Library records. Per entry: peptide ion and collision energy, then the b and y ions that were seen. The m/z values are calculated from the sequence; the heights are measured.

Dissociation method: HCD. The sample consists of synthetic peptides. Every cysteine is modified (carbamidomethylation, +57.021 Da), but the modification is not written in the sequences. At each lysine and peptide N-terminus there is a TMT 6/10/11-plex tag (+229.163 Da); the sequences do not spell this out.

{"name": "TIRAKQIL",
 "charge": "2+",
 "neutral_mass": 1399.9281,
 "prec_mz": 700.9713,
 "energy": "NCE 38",
 "peaks": [
  {"x": 132.1019, "abundance": 3, "label": "y1"},
  {"x": 331.2179, "abundance": 26, "label": "b1"},
  {"x": 444.3019, "abundance": 15, "label": "b2"},
  {"x": 479.3240, "abundance": 6, "label": "y6++"},
  {"x": 514.8527, "abundance": 20, "label": "b5++"},
  {"x": 535.8660, "abundance": 11, "label": "y7++"},
  {"x": 578.8820, "abundance": 100, "label": "b6++"},
  {"x": 600.4031, "abundance": 23, "label": "b3"},
  {"x": 635.4240, "abundance": 68, "label": "b7++"},
  {"x": 671.4402, "abundance": 15, "label": "b4"},
  {"x": 730.5024, "abundance": 14, "label": "y4"},
  {"x": 801.5396, "abundance": 22, "label": "y5"},
  {"x": 957.6407, "abundance": 5, "label": "y6"},
  {"x": 1028.6981, "abundance": 3, "label": "b5"},
  {"x": 1070.7247, "abundance": 9, "label": "y7"},
  {"x": 1156.7566, "abundance": 3, "label": "b6"}
]}

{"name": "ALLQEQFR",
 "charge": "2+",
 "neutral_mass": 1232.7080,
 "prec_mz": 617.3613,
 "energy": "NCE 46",
 "peaks": [
  {"x": 175.1190, "abundance": 55, "label": "y1"},
  {"x": 301.2073, "abundance": 80, "label": "b1"},
  {"x": 322.1874, "abundance": 11, "label": "y2"},
  {"x": 414.2914, "abundance": 100, "label": "b2"},
  {"x": 450.2459, "abundance": 18, "label": "y3"},
  {"x": 527.3754, "abundance": 64, "label": "b3"},
  {"x": 579.2885, "abundance": 6, "label": "y4"},
  {"x": 655.4340, "abundance": 29, "label": "b4"},
  {"x": 707.3471, "abundance": 5, "label": "y5"},
  {"x": 784.4766, "abundance": 12, "label": "b5"},
  {"x": 820.4312, "abundance": 6, "label": "y6"},
  {"x": 912.5352, "abundance": 1, "label": "b6"},
  {"x": 933.5153, "abundance": 4, "label": "y7"}
]}

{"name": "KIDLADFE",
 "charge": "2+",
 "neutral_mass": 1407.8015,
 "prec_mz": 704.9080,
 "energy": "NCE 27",
 "peaks": [
  {"x": 148.0604, "abundance": 1, "label": "y1"},
  {"x": 295.1288, "abundance": 5, "label": "y2"},
  {"x": 464.8152, "abundance": 7, "label": "b4++"},
  {"x": 500.3338, "abundance": 12, "label": "b5++"},
  {"x": 557.8472, "abundance": 100, "label": "b6++"},
  {"x": 587.4281, "abundance": 1, "label": "b1"},
  {"x": 631.3815, "abundance": 23, "label": "b7++"},
  {"x": 815.5391, "abundance": 1, "label": "b3"}
]}

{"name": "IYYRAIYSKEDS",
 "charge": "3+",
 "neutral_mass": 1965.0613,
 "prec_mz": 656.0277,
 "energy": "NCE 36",
 "peaks": [
  {"x": 106.0499, "abundance": 6, "label": "y1"},
  {"x": 343.2543, "abundance": 87, "label": "b1"},
  {"x": 413.2447, "abundance": 100, "label": "b4++"},
  {"x": 448.7632, "abundance": 19, "label": "b5++"},
  {"x": 479.2400, "abundance": 12, "label": "y6++"},
  {"x": 505.3052, "abundance": 19, "label": "b6++"},
  {"x": 506.3176, "abundance": 62, "label": "b2"},
  {"x": 586.8369, "abundance": 12, "label": "b7++"},
  {"x": 630.3529, "abundance": 12, "label": "b8++"},
  {"x": 649.3511, "abundance": 12, "label": "y9++"},
  {"x": 669.3809, "abundance": 37, "label": "b3"},
  {"x": 707.3773, "abundance": 31, "label": "y4"},
  {"x": 730.8828, "abundance": 12, "label": "y10++"},
  {"x": 794.4093, "abundance": 75, "label": "y5"},
  {"x": 812.4144, "abundance": 56, "label": "y11++"},
  {"x": 957.4727, "abundance": 81, "label": "y6"},
  {"x": 1009.6032, "abundance": 6, "label": "b6"},
  {"x": 1070.5568, "abundance": 25, "label": "y7"},
  {"x": 1141.5939, "abundance": 25, "label": "y8"}
]}

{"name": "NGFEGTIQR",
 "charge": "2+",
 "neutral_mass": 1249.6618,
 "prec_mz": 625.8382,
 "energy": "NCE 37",
 "peaks": [
  {"x": 175.1190, "abundance": 89, "label": "y1"},
  {"x": 303.1775, "abundance": 12, "label": "y2"},
  {"x": 344.2131, "abundance": 33, "label": "b1"},
  {"x": 401.2346, "abundance": 25, "label": "b2"},
  {"x": 416.2616, "abundance": 8, "label": "y3"},
  {"x": 517.3093, "abundance": 4, "label": "y4"},
  {"x": 548.3030, "abundance": 39, "label": "b3"},
  {"x": 574.3307, "abundance": 73, "label": "y5"},
  {"x": 677.3456, "abundance": 49, "label": "b4"},
  {"x": 703.3734, "abundance": 15, "label": "y6"},
  {"x": 734.3671, "abundance": 54, "label": "b5"},
  {"x": 835.4147, "abundance": 100, "label": "b6"},
  {"x": 850.4418, "abundance": 11, "label": "y7"},
  {"x": 907.4632, "abundance": 37, "label": "y8"},
  {"x": 948.4988, "abundance": 28, "label": "b7"}
]}

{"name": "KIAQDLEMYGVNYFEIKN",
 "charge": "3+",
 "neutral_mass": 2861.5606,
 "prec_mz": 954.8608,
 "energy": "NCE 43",
 "peaks": [
  {"x": 294.2177, "abundance": 6, "label": "b1++"},
  {"x": 350.7597, "abundance": 6, "label": "b2++"},
  {"x": 386.2783, "abundance": 9, "label": "b3++"},
  {"x": 450.3076, "abundance": 9, "label": "b4++"},
  {"x": 490.3187, "abundance": 19, "label": "y2"},
  {"x": 507.8210, "abundance": 100, "label": "b5++"},
  {"x": 564.3631, "abundance": 22, "label": "b6++"},
  {"x": 587.4281, "abundance": 17, "label": "b1"},
  {"x": 603.4027, "abundance": 8, "label": "y3"},
  {"x": 628.8843, "abundance": 49, "label": "b7++"},
  {"x": 694.4046, "abundance": 10, "label": "b8++"},
  {"x": 700.5121, "abundance": 5, "label": "b2"},
  {"x": 732.4453, "abundance": 6, "label": "y4"},
  {"x": 771.5493, "abundance": 4, "label": "b3"},
  {"x": 804.4470, "abundance": 2, "label": "b10++"},
  {"x": 879.5137, "abundance": 5, "label": "y5"},
  {"x": 899.6078, "abundance": 3, "label": "b4"},
  {"x": 1014.6348, "abundance": 12, "label": "b5"},
  {"x": 1042.5770, "abundance": 1, "label": "y6"},
  {"x": 1127.7189, "abundance": 2, "label": "b6"},
  {"x": 1256.7615, "abundance": 5, "label": "b7"}
]}

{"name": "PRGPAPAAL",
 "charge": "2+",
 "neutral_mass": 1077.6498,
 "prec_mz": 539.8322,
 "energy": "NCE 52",
 "peaks": [
  {"x": 132.1019, "abundance": 100, "label": "y1"},
  {"x": 203.1390, "abundance": 36, "label": "y2"},
  {"x": 274.1761, "abundance": 8, "label": "y3"},
  {"x": 319.2028, "abundance": 56, "label": "b4++"},
  {"x": 354.7213, "abundance": 82, "label": "b5++"},
  {"x": 371.2289, "abundance": 26, "label": "y4"},
  {"x": 403.2477, "abundance": 97, "label": "b6++"},
  {"x": 438.7663, "abundance": 21, "label": "b7++"},
  {"x": 483.3241, "abundance": 38, "label": "b2"},
  {"x": 540.3455, "abundance": 18, "label": "b3"},
  {"x": 637.3983, "abundance": 31, "label": "b4"},
  {"x": 708.4354, "abundance": 74, "label": "b5"},
  {"x": 805.4882, "abundance": 10, "label": "b6"},
  {"x": 876.5253, "abundance": 10, "label": "b7"}
]}

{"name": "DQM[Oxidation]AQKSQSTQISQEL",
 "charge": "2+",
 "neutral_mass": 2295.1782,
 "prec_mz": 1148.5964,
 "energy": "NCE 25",
 "peaks": [
  {"x": 345.1971, "abundance": 29, "label": "b1"},
  {"x": 473.2557, "abundance": 5, "label": "b2"},
  {"x": 476.2351, "abundance": 3, "label": "y4"},
  {"x": 589.3192, "abundance": 4, "label": "y5"},
  {"x": 620.2911, "abundance": 5, "label": "b3"},
  {"x": 691.3282, "abundance": 6, "label": "b4"},
  {"x": 696.3713, "abundance": 7, "label": "b8++"},
  {"x": 717.3777, "abundance": 4, "label": "y6"},
  {"x": 790.4111, "abundance": 11, "label": "b10++"},
  {"x": 819.3868, "abundance": 5, "label": "b5"},
  {"x": 854.4404, "abundance": 46, "label": "b11++"},
  {"x": 910.9825, "abundance": 100, "label": "b12++"},
  {"x": 954.4985, "abundance": 31, "label": "b13++"},
  {"x": 1018.5278, "abundance": 36, "label": "b14++"},
  {"x": 1083.0491, "abundance": 74, "label": "b15++"},
  {"x": 1120.5481, "abundance": 6, "label": "y10"},
  {"x": 1176.6448, "abundance": 9, "label": "b6"},
  {"x": 1263.6768, "abundance": 3, "label": "b7"},
  {"x": 1391.7354, "abundance": 3, "label": "b8"}
]}

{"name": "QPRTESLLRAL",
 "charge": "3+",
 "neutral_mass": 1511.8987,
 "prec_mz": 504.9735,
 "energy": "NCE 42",
 "peaks": [
  {"x": 132.1019, "abundance": 29, "label": "y1"},
  {"x": 203.1390, "abundance": 11, "label": "y2"},
  {"x": 306.1950, "abundance": 19, "label": "b3++"},
  {"x": 358.2288, "abundance": 100, "label": "b1"},
  {"x": 359.2401, "abundance": 33, "label": "y3"},
  {"x": 421.2401, "abundance": 17, "label": "b5++"},
  {"x": 455.2816, "abundance": 12, "label": "b2"},
  {"x": 464.7561, "abundance": 63, "label": "b6++"},
  {"x": 472.3242, "abundance": 49, "label": "y4"},
  {"x": 521.2982, "abundance": 76, "label": "b7++"},
  {"x": 577.8402, "abundance": 44, "label": "b8++"},
  {"x": 578.3458, "abundance": 52, "label": "y10++"},
  {"x": 585.4083, "abundance": 21, "label": "y5"},
  {"x": 672.4403, "abundance": 59, "label": "y6"},
  {"x": 801.4828, "abundance": 23, "label": "y7"},
  {"x": 902.5306, "abundance": 34, "label": "y8"},
  {"x": 1041.5890, "abundance": 10, "label": "b7"}
]}

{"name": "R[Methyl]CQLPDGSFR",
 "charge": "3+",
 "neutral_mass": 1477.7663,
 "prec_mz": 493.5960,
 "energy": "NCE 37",
 "peaks": [
  {"x": 175.1190, "abundance": 38, "label": "y1"},
  {"x": 200.6471, "abundance": 4, "label": "b1++"},
  {"x": 280.6624, "abundance": 14, "label": "b2++"},
  {"x": 322.1874, "abundance": 24, "label": "y2"},
  {"x": 339.6639, "abundance": 23, "label": "y6++"},
  {"x": 344.6917, "abundance": 40, "label": "b3++"},
  {"x": 400.2870, "abundance": 1, "label": "b1"},
  {"x": 401.2338, "abundance": 18, "label": "b4++"},
  {"x": 409.2194, "abundance": 2, "label": "y3"},
  {"x": 449.7602, "abundance": 4, "label": "b5++"},
  {"x": 466.2408, "abundance": 100, "label": "y4"},
  {"x": 507.2736, "abundance": 65, "label": "b6++"},
  {"x": 535.7844, "abundance": 23, "label": "b7++"},
  {"x": 560.3176, "abundance": 2, "label": "b2"},
  {"x": 579.3004, "abundance": 28, "label": "b8++"},
  {"x": 581.2678, "abundance": 30, "label": "y5"},
  {"x": 652.8346, "abundance": 6, "label": "b9++"},
  {"x": 678.3206, "abundance": 96, "label": "y6"},
  {"x": 688.3762, "abundance": 8, "label": "b3"},
  {"x": 791.4046, "abundance": 8, "label": "y7"},
  {"x": 801.4603, "abundance": 6, "label": "b4"},
  {"x": 919.4632, "abundance": 3, "label": "y8"},
  {"x": 1013.5400, "abundance": 1, "label": "b6"},
  {"x": 1079.4939, "abundance": 3, "label": "y9"},
  {"x": 1157.5935, "abundance": 1, "label": "b8"}
]}

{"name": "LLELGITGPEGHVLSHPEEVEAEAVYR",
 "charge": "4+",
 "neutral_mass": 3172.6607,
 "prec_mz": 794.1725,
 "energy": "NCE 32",
 "peaks": [
  {"x": 175.1190, "abundance": 8, "label": "y1"},
  {"x": 338.1823, "abundance": 5, "label": "y2"},
  {"x": 343.2543, "abundance": 7, "label": "b1"},
  {"x": 419.2087, "abundance": 2, "label": "y7++"},
  {"x": 437.2507, "abundance": 5, "label": "y3"},
  {"x": 456.3383, "abundance": 5, "label": "b2"},
  {"x": 508.2878, "abundance": 10, "label": "y4"},
  {"x": 585.3809, "abundance": 25, "label": "b3"},
  {"x": 622.3111, "abundance": 7, "label": "y16+++"},
  {"x": 637.3304, "abundance": 12, "label": "y5"},
  {"x": 646.3119, "abundance": 43, "label": "y11++"},
  {"x": 698.4650, "abundance": 20, "label": "b4"},
  {"x": 703.7229, "abundance": 10, "label": "b18+++"},
  {"x": 708.3675, "abundance": 17, "label": "y6"},
  {"x": 714.8413, "abundance": 5, "label": "y12++"},
  {"x": 716.6834, "abundance": 30, "label": "y19+++"},
  {"x": 723.9113, "abundance": 13, "label": "b12++"},
  {"x": 735.6906, "abundance": 30, "label": "y20+++"},
  {"x": 746.7371, "abundance": 17, "label": "b19+++"},
  {"x": 755.4865, "abundance": 100, "label": "b5"},
  {"x": 769.3731, "abundance": 18, "label": "y21+++"},
  {"x": 773.4456, "abundance": 18, "label": "b13++"},
  {"x": 779.7599, "abundance": 8, "label": "b20+++"},
  {"x": 814.8994, "abundance": 7, "label": "y14++"},
  {"x": 822.7741, "abundance": 10, "label": "b21+++"},
  {"x": 829.9875, "abundance": 8, "label": "b14++"},
  {"x": 837.4101, "abundance": 30, "label": "y7"},
  {"x": 846.4531, "abundance": 5, "label": "b22+++"},
  {"x": 868.5705, "abundance": 42, "label": "b6"},
  {"x": 873.5036, "abundance": 12, "label": "b15++"},
  {"x": 936.4785, "abundance": 18, "label": "y8"},
  {"x": 942.0330, "abundance": 18, "label": "b16++"},
  {"x": 961.4738, "abundance": 22, "label": "y17++"},
  {"x": 969.6182, "abundance": 17, "label": "b7"},
  {"x": 1025.9951, "abundance": 5, "label": "y18++"},
  {"x": 1026.6396, "abundance": 13, "label": "b8"},
  {"x": 1065.5211, "abundance": 23, "label": "y9"},
  {"x": 1074.5215, "abundance": 37, "label": "y19++"},
  {"x": 1103.0322, "abundance": 40, "label": "y20++"},
  {"x": 1153.5560, "abundance": 35, "label": "y21++"},
  {"x": 1194.5637, "abundance": 7, "label": "y10"},
  {"x": 1291.6165, "abundance": 25, "label": "y11"},
  {"x": 1428.6754, "abundance": 7, "label": "y12"},
  {"x": 1515.7074, "abundance": 7, "label": "y13"},
  {"x": 1628.7915, "abundance": 5, "label": "y14"}
]}

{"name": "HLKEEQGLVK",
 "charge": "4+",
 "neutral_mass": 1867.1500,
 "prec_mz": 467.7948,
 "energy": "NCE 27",
 "peaks": [
  {"x": 238.1757, "abundance": 9, "label": "y2++"},
  {"x": 294.7177, "abundance": 2, "label": "y3++"},
  {"x": 322.8761, "abundance": 5, "label": "b4+++"},
  {"x": 365.8903, "abundance": 11, "label": "b5+++"},
  {"x": 367.2291, "abundance": 3, "label": "b1"},
  {"x": 376.2757, "abundance": 67, "label": "y1"},
  {"x": 408.5765, "abundance": 28, "label": "b6+++"},
  {"x": 419.2892, "abundance": 8, "label": "b3++"},
  {"x": 427.5836, "abundance": 73, "label": "b7+++"},
  {"x": 465.2783, "abundance": 11, "label": "b8+++"},
  {"x": 475.3441, "abundance": 87, "label": "y2"},
  {"x": 483.8105, "abundance": 7, "label": "b4++"},
  {"x": 498.3011, "abundance": 2, "label": "b9+++"},
  {"x": 548.3318, "abundance": 22, "label": "b5++"},
  {"x": 588.4282, "abundance": 8, "label": "y3"},
  {"x": 612.3611, "abundance": 16, "label": "b6++"},
  {"x": 640.8718, "abundance": 100, "label": "b7++"},
  {"x": 645.4497, "abundance": 17, "label": "y4"},
  {"x": 697.4138, "abundance": 35, "label": "b8++"},
  {"x": 773.5082, "abundance": 1, "label": "y5"}
]}